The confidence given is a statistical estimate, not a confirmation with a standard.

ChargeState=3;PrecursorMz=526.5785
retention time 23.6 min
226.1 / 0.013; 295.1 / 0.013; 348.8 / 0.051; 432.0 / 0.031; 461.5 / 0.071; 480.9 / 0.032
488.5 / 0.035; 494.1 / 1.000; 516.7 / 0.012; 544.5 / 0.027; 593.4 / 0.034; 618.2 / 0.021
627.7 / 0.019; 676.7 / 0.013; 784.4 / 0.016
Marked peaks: 226.1 b(2); 295.1 b(3)-H3PO4; 348.8 y(6) 2+; 480.9 y(8) 2+; 494.1 precursor-H3PO4 3+; 544.5 y(10)-H3PO4 2+; 593.4 y(10) 2+; 618.2 b(5); 784.4 b(7)-H3PO4
Top candidate: KPS[Phospho]PQPS[Phospho]PPRQAK
Conf.: very high, 99%
PTMs: phosphorylation on S3 and phosphorylation on S7; Calculated monoisotopic mass: 1576.7164 Da; Precursor error: -1.7 ppm; Bonds covered: 4 of 12; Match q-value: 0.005; Protein match: Cyclin-K (Ccnk, O88874); Position in protein: 323-335; Species: Mus musculus; Neutral mass: 1576.714 Da; Order taken from the database: K1-P2, P4-Q5, P6-S7, P8-K13

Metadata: Organism of origin: Mus musculus. Part of a tissue atlas of mouse protein expression and phosphorylation across nine tissues. These runs hold brain protein expression profiled by GeLC-MS, with 12 gel slices, and testis phosphoproteome profiled by SCX fractionation and IMAC enrichment, with 12 fractions each injected twice. The sample: run type: fraction series; material: testis; extract: phosphopeptides, SCX-IMAC enrichment; fraction: 11. Digestion enzyme: trypsin. Mass spectrometer: LTQ Orbitrap. Fragmentation method: CID. Expect fragment mass errors of up to 0.5 m/z.